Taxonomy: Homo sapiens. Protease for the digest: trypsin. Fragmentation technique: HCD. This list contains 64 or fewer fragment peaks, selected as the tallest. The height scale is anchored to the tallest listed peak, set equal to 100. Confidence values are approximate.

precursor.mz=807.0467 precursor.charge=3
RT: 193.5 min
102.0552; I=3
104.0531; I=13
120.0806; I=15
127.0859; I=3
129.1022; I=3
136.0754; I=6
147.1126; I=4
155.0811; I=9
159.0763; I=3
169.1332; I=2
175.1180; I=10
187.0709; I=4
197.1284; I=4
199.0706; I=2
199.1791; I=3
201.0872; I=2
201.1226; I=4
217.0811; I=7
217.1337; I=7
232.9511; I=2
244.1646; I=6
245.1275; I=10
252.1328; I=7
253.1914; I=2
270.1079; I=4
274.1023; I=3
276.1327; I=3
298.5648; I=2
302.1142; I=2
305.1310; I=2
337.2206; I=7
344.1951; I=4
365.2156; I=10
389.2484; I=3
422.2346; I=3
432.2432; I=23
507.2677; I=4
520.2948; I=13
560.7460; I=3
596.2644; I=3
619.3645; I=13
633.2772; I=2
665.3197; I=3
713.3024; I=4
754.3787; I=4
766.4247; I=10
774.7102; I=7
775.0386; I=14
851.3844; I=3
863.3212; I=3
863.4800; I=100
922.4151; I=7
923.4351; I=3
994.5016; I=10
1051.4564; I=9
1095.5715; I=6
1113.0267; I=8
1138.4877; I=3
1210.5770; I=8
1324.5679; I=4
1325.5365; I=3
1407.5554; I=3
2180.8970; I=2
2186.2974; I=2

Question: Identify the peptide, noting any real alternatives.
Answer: GPPLGGGEGEAESADTMPFVMLTR (confident)

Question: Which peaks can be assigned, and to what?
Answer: 102.0552 immonium E; 104.0531 immonium M; 120.0806 immonium F; 127.0859 a2; 155.0811 b2; 159.0763 int(SA); 175.1180 y1; 187.0709 int(GE); 199.0706 int(ES-H2O); 201.0872 int(EA); 217.0811 int(ES); 217.1337 int(PF-CO); 245.1275 int(PF); 252.1328 b3; 274.1023 int(SAD); 337.2206 a4; 344.1951 int(PFV); 365.2156 b4; 389.2484 y3; 422.2346 b5; 432.2432 y7(2+); 520.2948 y4; 619.3645 y5; 665.3197 b8; 766.4247 y6; 851.3844 b10; 863.4800 y7; 922.4151 b11; 994.5016 y8; 1051.4564 b12; 1095.5715 y9; 1138.4877 b13; 1210.5770 y10; 1324.5679 b15

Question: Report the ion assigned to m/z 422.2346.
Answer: The signal at m/z 422.2346 corresponds to b5, namely the first 5 residues (GPPLG), charge 1+.

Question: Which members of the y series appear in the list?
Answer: y1, y3, y4, y5, y6, y7, y8, y9 and y10.

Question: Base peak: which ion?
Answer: The ion y7 gives the peak at m/z 863.4800; it corresponds to the last 7 residues (PFVMLTR), charge 1+.